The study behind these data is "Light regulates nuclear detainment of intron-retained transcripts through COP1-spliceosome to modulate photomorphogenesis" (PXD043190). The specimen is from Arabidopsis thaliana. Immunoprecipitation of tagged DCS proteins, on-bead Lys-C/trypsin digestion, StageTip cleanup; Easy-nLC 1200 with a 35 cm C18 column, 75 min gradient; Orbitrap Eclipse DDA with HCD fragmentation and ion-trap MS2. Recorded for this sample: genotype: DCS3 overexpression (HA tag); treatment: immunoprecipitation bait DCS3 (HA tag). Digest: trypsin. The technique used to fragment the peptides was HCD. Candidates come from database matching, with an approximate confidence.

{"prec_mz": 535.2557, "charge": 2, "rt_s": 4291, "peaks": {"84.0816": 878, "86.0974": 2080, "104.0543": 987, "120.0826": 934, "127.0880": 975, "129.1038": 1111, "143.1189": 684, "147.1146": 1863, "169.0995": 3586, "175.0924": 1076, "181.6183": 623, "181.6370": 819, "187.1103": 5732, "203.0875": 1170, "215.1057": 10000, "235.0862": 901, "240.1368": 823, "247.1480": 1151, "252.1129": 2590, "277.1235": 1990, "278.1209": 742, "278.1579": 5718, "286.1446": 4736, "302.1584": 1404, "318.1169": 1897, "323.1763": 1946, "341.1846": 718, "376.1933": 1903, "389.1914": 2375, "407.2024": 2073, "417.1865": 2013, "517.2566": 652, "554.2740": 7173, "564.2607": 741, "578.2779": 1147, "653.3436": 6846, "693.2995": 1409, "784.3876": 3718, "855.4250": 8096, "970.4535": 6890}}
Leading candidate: VDAMVFEMK (99%)
Modifications: none; Molecular formula: C47H76N10O14S2; Monoisotopic mass: 1068.4984 Da; Mass error: -1.4 ppm; Bonds covered: 8 of 8; Precursor neutral mass: 1068.497 Da; Stretches of unproven order: none
What each peak is:
immonium K-NH3 84.08
immonium M 104.05
immonium F 120.08
y1-H2O 129.10
y1 147.11
int. AM-CO 175.09
a2 187.11
int. AM 203.09
b2 215.11
int. VF 247.15
int. FE 277.12
y2 278.16
b3 286.14
int. AMV 302.16
int. DAM 318.12
int. VFE 376.19
y3-H2O 389.19
y3 407.20
b4 417.19
y4 554.27
y5 653.34
y6 784.39
y7 855.43
y8 970.45